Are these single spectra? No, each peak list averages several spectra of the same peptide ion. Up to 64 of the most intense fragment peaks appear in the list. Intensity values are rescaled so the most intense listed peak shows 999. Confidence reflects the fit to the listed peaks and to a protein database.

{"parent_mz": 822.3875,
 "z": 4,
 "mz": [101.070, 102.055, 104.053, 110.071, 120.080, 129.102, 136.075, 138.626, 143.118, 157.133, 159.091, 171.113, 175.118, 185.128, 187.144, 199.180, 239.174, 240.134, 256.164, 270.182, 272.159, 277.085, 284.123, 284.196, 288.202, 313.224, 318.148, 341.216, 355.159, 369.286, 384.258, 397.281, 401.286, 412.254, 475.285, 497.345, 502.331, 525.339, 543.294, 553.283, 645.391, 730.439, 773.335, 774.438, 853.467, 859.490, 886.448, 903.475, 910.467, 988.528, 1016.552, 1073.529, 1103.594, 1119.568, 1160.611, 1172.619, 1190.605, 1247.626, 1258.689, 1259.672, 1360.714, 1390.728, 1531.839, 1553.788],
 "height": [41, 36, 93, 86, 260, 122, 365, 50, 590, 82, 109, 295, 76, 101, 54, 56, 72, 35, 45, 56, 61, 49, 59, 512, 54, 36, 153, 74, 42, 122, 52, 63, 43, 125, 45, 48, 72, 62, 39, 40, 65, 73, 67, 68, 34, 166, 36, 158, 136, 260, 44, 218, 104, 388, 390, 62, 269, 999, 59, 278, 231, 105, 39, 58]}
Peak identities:
y4: 475.29
y6: 645.39
y7: 774.44
y8: 903.48
y9: 1016.55
y10: 1103.59
y11: 1160.61
y12: 1259.67
y13: 1390.73
y14: 1553.79
y16++: 886.45
b2: 171.11
b3: 318.15
y1-H2O: 129.10
y10-H2O++: 543.29
a2: 143.12
PEQ internal: 355.16
imm Q: 101.07
imm E: 102.06
imm M: 104.05
imm H: 110.07
imm F: 120.08
imm Y: 136.08
Peptide: GIM(+15.99)EGEYDHLPEQAFYMVGSIEEAVEKAK, 0.90
PTMs: oxidation on M3
Theoretical neutral mass: 3285.5210 Da
Intensity explained: 40%
Protein's organism: Escherichia coli
Order not fixed by the main ion series: G1-I2, E4-Q13, A14-F15, A24-V25, E26-K29

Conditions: The sample was taken from Escherichia coli. The data were collected using HCD fragmentation.